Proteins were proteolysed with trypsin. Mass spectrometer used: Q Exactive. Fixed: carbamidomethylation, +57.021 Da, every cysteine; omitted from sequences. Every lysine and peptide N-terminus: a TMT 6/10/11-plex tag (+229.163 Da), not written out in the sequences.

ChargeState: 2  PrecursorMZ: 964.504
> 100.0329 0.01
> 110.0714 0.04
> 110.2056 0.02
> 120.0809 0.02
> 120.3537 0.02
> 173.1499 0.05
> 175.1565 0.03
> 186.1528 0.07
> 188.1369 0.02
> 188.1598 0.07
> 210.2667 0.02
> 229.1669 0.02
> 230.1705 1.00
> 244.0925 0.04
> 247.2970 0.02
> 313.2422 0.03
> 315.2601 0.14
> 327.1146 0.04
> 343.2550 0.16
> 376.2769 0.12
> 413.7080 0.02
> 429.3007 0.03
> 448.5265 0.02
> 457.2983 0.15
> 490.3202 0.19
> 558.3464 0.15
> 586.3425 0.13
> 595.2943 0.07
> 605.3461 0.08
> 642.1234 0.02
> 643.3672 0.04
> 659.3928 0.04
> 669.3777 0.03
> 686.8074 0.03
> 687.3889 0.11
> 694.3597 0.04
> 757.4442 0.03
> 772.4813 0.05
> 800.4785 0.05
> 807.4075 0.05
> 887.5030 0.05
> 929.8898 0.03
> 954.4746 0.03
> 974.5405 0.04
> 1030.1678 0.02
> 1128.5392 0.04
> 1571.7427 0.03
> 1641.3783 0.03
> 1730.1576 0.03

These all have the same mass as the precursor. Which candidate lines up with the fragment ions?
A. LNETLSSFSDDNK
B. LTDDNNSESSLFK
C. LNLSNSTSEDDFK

A fits best. Matching b and y ions: 13 for A, 2 for B and 3 for C.

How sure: confident, 99%
Assigned peaks: 230.1705 whole tag | 490.3202 y2+ | 343.2550 b1+ | 558.3464 a3+ | 457.2983 b2+ | 315.2601 a1+ | 586.3425 b3+ | 376.2769 y1+ | 687.3889 b4+ | 605.3461 y3+ | 807.4075 y5+ | 800.4785 b5+ | 772.4813 a5+ | 887.5030 b6+ | 659.3928 a4+ | 244.0925 internal-NE | 1128.5392 y8+ | 974.5405 b7+ | 429.3007 a2+ | 954.4746 y6+ | 669.3777 b4-H2O+ | 120.0809 imm. F